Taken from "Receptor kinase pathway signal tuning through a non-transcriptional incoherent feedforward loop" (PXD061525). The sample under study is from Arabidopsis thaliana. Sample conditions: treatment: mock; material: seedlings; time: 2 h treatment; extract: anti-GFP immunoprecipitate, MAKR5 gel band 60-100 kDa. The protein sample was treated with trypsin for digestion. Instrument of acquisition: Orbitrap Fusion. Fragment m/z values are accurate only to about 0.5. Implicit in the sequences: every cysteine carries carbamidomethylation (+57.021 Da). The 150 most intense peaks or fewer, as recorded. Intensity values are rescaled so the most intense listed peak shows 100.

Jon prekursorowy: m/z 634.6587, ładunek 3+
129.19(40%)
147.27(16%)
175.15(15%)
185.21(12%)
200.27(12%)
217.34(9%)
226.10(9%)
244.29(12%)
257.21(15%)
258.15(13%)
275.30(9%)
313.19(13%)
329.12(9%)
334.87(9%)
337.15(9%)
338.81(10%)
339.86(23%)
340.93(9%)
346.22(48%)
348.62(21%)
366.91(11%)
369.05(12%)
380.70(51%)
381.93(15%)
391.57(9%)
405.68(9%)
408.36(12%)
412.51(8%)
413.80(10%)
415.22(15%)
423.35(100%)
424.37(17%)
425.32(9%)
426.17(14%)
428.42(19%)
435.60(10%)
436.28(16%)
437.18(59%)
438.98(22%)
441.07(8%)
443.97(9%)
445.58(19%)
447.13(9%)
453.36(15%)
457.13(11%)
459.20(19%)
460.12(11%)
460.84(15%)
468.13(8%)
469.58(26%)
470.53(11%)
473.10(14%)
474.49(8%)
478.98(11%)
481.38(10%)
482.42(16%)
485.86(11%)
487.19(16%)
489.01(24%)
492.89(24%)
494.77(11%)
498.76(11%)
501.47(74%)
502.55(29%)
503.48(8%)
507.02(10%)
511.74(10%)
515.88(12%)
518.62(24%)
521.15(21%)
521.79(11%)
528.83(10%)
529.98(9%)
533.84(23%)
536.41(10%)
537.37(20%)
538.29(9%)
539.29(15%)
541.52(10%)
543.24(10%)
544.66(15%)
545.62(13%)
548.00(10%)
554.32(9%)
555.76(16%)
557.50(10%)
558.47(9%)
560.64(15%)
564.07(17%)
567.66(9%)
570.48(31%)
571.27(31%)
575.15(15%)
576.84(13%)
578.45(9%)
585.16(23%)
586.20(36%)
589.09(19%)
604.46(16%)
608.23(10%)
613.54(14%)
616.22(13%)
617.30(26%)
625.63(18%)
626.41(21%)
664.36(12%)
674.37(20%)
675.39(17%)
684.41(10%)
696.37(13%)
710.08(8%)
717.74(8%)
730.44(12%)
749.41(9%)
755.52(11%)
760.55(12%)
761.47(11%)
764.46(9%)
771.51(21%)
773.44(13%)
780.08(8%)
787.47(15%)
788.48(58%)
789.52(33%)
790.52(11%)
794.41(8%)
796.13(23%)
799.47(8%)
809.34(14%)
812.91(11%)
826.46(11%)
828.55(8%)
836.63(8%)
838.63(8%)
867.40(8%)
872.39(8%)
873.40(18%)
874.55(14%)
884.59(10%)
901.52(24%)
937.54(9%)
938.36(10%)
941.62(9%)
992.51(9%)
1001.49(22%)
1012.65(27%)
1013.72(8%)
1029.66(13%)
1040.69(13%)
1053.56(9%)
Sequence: KAHM(+15.99)M(+15.99)EIQINGGTIAQK
Posterior probability: 98%
Not ruled out: nothing close
Modified residues: oxidation on M4 and oxidation on M5 | Chemical formula: C79H136N24O26S2 | Calculated mass: 1900.9499 Da | Measured neutral mass: 1900.954 Da
Peaks accounted for: y1-18 at 129.19, y2-18 at 257.21, b3 at 337.15, y3 at 346.22, b6(2+) at 380.70, b7(2+) at 437.18, b8(2+) at 501.47, b16(3+) at 586.20, y6 at 617.30, y7 at 674.37, y13(2+) at 710.08, y8 at 788.48, y8 iso1 at 789.52, b7 at 873.40, y9 at 901.52, b8 at 1001.49, y10 at 1029.66